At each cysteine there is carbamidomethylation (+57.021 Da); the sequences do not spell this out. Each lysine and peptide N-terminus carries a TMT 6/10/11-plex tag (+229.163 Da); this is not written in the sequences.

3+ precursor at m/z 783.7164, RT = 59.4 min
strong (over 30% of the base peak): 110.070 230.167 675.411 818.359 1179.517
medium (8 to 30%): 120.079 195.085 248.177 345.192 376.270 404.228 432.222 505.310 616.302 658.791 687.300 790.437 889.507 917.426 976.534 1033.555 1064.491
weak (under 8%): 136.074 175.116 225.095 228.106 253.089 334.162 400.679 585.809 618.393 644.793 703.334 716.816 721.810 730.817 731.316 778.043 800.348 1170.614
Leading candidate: DSPSSDVFDHGSVDGLEK
Confidence: very strong
Modified residues: only the fixed ones
Formula: C95[13C]8H159N23[15N]2O37
Monoisotopic mass: 2348.1538 Da
Mass error: -11.2 ppm
Intensity explained: 93%
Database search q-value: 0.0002
Measured neutral mass: 2348.127 Da
Residues whose order the peaks leave open: P3-S4
Interpreted peaks: {"110.070": "imm. H", "818.359": "b6+", "1179.517": "b9+", "675.411": "y4+", "230.167": "whole tag", "790.437": "y5+", "1033.555": "y8+", "376.270": "y1+", "917.426": "b7+", "120.079": "imm. F", "505.310": "y2+", "432.222": "b2+", "976.534": "y7+", "345.192": "b1+", "195.085": "int HG", "889.507": "y6+", "1064.491": "b8+", "687.300": "b11++", "658.791": "b10++", "616.302": "b4+", "404.228": "a2+", "618.393": "y3+", "721.810": "b12-H2O++", "225.095": "int DH-CO", "731.316": "b12++ M+1", "1170.614": "y9+", "703.334": "b5+", "585.809": "y9++", "730.817": "b12++", "253.089": "int DH", "800.348": "b6-H2O+", "778.043": "prec-NH3+++"}

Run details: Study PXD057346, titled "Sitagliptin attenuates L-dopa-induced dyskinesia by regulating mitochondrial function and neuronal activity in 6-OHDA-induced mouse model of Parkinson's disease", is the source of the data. Source species: Mus musculus. Recorded for this sample: run type: fraction series; material: striatum; mixed conditions: vehicle + L-dopa and sitagliptin + L-dopa; fraction: fraction 11. Enzyme: trypsin. These are HCD spectra acquired on Orbitrap Exploris 240.